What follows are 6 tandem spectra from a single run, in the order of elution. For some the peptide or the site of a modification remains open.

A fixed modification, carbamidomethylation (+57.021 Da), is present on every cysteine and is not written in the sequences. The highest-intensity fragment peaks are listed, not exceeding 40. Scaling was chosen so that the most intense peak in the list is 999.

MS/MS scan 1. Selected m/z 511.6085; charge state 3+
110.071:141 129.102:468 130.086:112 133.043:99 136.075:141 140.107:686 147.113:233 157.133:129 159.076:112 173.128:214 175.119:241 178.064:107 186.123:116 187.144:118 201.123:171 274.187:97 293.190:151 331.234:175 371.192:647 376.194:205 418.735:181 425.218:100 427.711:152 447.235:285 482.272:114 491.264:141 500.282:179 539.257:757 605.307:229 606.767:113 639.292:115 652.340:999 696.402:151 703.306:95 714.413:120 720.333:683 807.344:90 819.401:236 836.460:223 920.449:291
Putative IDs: {"GKINSITVDNCK(+56.03)K": 0.90}
Precursor error: +0.5 ppm
Annotation:
110.071 141 ?
129.102 468 y1-18
130.086 112 y1-17
133.043 99 immonium C(cam)
136.075 141 ?
140.107 686 ?
147.113 233 y1
157.133 129 ?
159.076 112 ?
173.128 214 ?
175.119 241 ?
178.064 107 ?
186.123 116 b2
187.144 118 ?
201.123 171 ?
274.187 97 ?
293.190 151 ?
331.234 175 y2
371.192 647 ?
376.194 205 ?
418.735 181 ?
425.218 100 ?
427.711 152 ?
447.235 285 ?
482.272 114 b5-18
491.264 141 y3
500.282 179 b5
539.257 757 ?
605.307 229 y4
606.767 113 ?
639.292 115 ?
652.340 999 ?
696.402 151 b7-18
703.306 95 y5-17
714.413 120 b7
720.333 683 y5
807.344 90 ?
819.401 236 y6
836.460 223 ?
920.449 291 y7

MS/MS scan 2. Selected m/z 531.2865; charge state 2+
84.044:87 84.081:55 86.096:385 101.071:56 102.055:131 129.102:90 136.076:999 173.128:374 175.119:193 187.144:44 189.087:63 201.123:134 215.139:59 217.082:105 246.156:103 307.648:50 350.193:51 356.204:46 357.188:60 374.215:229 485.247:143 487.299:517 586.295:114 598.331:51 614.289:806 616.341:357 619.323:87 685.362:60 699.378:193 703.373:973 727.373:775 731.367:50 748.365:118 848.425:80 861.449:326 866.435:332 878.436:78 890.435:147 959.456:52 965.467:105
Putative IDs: {"TVLEK(+56.03)EMR": 0.70}
Annotation:
84.044 87 immonium E-18
84.081 55 ?
86.096 385 immonium L/I
101.071 56 ?
102.055 131 immonium E
129.102 90 ?
136.076 999 ?
173.128 374 a2
175.119 193 y1
187.144 44 ?
189.087 63 ?
201.123 134 b2
215.139 59 ?
217.082 105 ?
246.156 103 ?
307.648 50 ?
350.193 51 ?
356.204 46 ?
357.188 60 ?
374.215 229 ?
485.247 143 ?
487.299 517 ?
586.295 114 ?
598.331 51 ?
614.289 806 ?
616.341 357 ?
619.323 87 y4
685.362 60 ?
699.378 193 ?
703.373 973 ?
727.373 775 ?
731.367 50 ?
748.365 118 y5
848.425 80 ?
861.449 326 y6
866.435 332 ?
878.436 78 ?
890.435 147 ?
959.456 52 ?
965.467 105 ?

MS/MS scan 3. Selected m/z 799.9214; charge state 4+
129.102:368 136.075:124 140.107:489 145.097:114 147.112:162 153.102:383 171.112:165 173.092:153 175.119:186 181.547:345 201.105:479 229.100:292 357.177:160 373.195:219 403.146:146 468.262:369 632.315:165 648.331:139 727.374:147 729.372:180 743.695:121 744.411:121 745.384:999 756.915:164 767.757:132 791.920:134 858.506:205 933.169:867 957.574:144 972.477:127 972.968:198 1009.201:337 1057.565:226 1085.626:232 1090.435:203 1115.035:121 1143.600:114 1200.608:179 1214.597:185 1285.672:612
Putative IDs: no peptide assigned

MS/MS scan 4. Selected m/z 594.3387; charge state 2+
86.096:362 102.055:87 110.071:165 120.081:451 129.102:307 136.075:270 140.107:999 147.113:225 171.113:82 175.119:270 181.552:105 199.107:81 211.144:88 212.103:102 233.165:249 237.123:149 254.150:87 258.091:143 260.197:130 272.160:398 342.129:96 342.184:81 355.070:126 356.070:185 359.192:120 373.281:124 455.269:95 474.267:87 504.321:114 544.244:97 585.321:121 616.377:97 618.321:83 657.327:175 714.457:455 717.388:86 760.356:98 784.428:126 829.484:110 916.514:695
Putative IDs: {"SK(+56.03)SDPIMLLK": 0.90}
Precursor error: -0.3 ppm
Annotation:
86.096 362 immonium L/I
102.055 87 ?
110.071 165 ?
120.081 451 ?
129.102 307 y1-18
136.075 270 ?
140.107 999 ?
147.113 225 y1
171.113 82 ?
175.119 270 ?
181.552 105 ?
199.107 81 ?
211.144 88 ?
212.103 102 ?
233.165 249 ?
237.123 149 ?
254.150 87 b2-18
258.091 143 ?
260.197 130 y2
272.160 398 b2
342.129 96 ?
342.184 81 internal-PIM
355.070 126 ?
356.070 185 ?
359.192 120 b3
373.281 124 y3
455.269 95 internal-PIML
474.267 87 ?
504.321 114 y4
544.244 97 ?
585.321 121 ?
616.377 97 ?
618.321 83 ?
657.327 175 ?
714.457 455 y6
717.388 86 ?
760.356 98 ?
784.428 126 ?
829.484 110 y7
916.514 695 y8

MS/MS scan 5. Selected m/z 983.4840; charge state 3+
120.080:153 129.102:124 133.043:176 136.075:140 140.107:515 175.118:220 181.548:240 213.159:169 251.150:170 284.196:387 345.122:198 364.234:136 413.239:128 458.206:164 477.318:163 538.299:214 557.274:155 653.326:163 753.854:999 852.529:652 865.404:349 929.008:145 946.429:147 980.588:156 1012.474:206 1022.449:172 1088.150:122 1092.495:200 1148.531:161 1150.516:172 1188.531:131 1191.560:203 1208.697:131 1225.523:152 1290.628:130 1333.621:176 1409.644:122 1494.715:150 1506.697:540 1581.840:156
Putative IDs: {"VK(+56.03)EGK(+56.03)GMVLLCDPPYHFPDDLSYR": 0.40}
Annotation:
120.080 153 immonium F
129.102 124 ?
133.043 176 immonium C(cam)
136.075 140 immonium Y
140.107 515 ?
175.118 220 y1
181.548 240 ?
213.159 169 internal-VL
251.150 170 ?
284.196 387 b2
345.122 198 ?
364.234 136 ?
413.239 128 b3
458.206 164 ?
477.318 163 ?
538.299 214 y4
557.274 155 ?
653.326 163 y5
753.854 999 y12^2
852.529 652 ?
865.404 349 y7
929.008 145 ?
946.429 147 ?
980.588 156 ?
1012.474 206 y8
1022.449 172 ?
1088.150 122 ?
1092.495 200 ?
1148.531 161 ?
1150.516 172 ?
1188.531 131 ?
1191.560 203 ?
1208.697 131 ?
1225.523 152 ?
1290.628 130 ?
1333.621 176 ?
1409.644 122 y11
1494.715 150 ?
1506.697 540 y12
1581.840 156 ?

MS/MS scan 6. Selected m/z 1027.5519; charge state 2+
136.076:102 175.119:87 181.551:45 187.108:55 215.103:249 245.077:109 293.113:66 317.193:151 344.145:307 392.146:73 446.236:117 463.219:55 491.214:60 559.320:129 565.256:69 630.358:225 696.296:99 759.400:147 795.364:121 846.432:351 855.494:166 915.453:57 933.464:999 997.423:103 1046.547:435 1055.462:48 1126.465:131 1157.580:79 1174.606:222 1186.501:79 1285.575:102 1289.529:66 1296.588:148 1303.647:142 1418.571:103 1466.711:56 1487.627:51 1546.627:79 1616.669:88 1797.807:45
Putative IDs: {"ALPFWNEEIVPQIKEGK(+56.03)": 0.40}
Annotation:
136.076 102 ?
175.119 87 ?
181.551 45 ?
187.108 55 ?
215.103 249 ?
245.077 109 ?
293.113 66 ?
317.193 151 ?
344.145 307 ?
392.146 73 ?
446.236 117 ?
463.219 55 ?
491.214 60 ?
559.320 129 ?
565.256 69 ?
630.358 225 ?
696.296 99 ?
759.400 147 ?
795.364 121 ?
846.432 351 ?
855.494 166 y7
915.453 57 ?
933.464 999 ?
997.423 103 ?
1046.547 435 ?
1055.462 48 ?
1126.465 131 ?
1157.580 79 ?
1174.606 222 ?
1186.501 79 ?
1285.575 102 ?
1289.529 66 ?
1296.588 148 ?
1303.647 142 ?
1418.571 103 ?
1466.711 56 ?
1487.627 51 ?
1546.627 79 ?
1616.669 88 ?
1797.807 45 ?

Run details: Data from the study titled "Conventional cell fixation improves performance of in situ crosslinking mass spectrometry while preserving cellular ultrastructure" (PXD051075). The study covers Escherichia coli and Homo sapiens. The proteins underwent trypsin digestion. Acquisition details: instrument Orbitrap Eclipse, fragmentation HCD.